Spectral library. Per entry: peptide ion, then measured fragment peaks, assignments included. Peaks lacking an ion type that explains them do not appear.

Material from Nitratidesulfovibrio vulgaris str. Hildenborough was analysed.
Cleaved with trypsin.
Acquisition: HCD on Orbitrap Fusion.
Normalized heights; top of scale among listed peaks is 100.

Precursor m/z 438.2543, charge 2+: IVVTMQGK
185.17(100) = a2
213.16(33) = b2
315.17(11) = y3-NH3
332.19(30) = y3
463.24(14) = y4
564.28(36) = y5
663.35(73) = y6
Confidence: fairly high

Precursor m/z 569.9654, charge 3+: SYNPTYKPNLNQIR
136.08(30) = Y immonium
175.12(6) = y1
223.11(74) = a2
251.10(8) = b2
292.17(8) = int(YK)
365.15(7) = b3
448.59(14) = y11 3+
491.80(7) = y8 2+
530.31(6) = y4
623.85(16) = y10 2+
672.38(36) = y11 2+
854.49(100) = y7
Confidence: high